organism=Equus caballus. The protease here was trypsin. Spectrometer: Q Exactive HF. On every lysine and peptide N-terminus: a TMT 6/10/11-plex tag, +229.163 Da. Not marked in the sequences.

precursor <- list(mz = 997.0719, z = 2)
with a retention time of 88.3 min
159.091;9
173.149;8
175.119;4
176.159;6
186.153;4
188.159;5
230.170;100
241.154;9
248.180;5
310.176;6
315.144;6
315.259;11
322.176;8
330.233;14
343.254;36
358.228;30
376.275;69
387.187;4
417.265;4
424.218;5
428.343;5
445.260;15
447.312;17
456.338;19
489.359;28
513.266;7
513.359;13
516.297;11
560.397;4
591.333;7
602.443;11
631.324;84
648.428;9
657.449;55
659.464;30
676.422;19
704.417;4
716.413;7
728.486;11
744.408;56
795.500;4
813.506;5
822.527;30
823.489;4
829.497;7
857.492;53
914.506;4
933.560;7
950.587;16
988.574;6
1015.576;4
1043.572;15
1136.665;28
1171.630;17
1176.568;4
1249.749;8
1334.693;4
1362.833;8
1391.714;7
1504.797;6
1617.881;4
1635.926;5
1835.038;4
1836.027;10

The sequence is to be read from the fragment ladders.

The precursor ion (m/z 997.0719, charge 2+) has a neutral mass of 1992.129 Da.

With water plus a proton (19.018) as the starting point, the y ladder from the C-terminus reads:
y1 376.275: +357.257 = K(+229.16)
y2 489.359: +113.084 = L/I
y3 602.443: +113.084 = L/I
y4 659.464: +57.021 = G
y5 822.527: +163.063 = Y
y6 950.587: +128.060 = Q
y7 1136.665: +186.078 = W
y8 1249.749: +113.084 = L/I
y9 1362.833: +113.084 = L/I
y(n) 1635.926: +273.093 = possibly S + W
Remainder from the last y ion to MH+: 357.21 = Q with the terminal +229.16

In the b series, reading runs from the N-terminus and begins at a proton (1.007):
b1 358.228: +357.221 = Q with the terminal +229.16
b2 445.260: +87.032 = S
b3 516.297: +71.037 = A
b4 631.324: +115.027 = D
b5 744.408: +113.084 = L/I
b6 857.492: +113.084 = L/I
b7 1043.572: +186.080 = W
b8 1171.630: +128.058 = Q
b9 1334.693: +163.063 = Y
b10 1391.714: +57.021 = G
b11 1504.797: +113.083 = L/I
b12 1617.881: +113.084 = L/I
MH+ less water exceeds the last b ion by 357.24, corresponding to K(+229.16)

The matching peptide is QSADLIWQYGLLK; 1992.145 Da is its calculated mass. The ladders do not distinguish L from I.

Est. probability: 99%
Identified fragments: y1+ +K (376.28) | y2+ +L (489.36) | y3+ +L (602.44) | y4+ +G (659.46) | y5+ +Y (822.53) | y6+ +Q (950.59) | y7+ +W (1136.67) | y8+ +I (1249.75) | y9+ +L (1362.83) | y12+ +SAD (1635.93) | b1+ +Q (358.23) | b2+ +S (445.26) | b3+ +A (516.30) | b4+ +D (631.32) | b5+ +L (744.41) | b6+ +I (857.49) | b7+ +W (1043.57) | b8+ +Q (1171.63) | b9+ +Y (1334.69) | b10+ +G (1391.71) | b11+ +L (1504.80) | b12+ +L (1617.88) | y6-NH3+ (933.56) | a1+ (330.23) | a2+ (417.27) | a5+ (716.41) | a6+ (829.50) | a7+ (1015.58) | prec-NH3++ (988.57) | int WQ (315.14) | int SADL (387.19) | immonium W (159.09) | tag ion (230.17)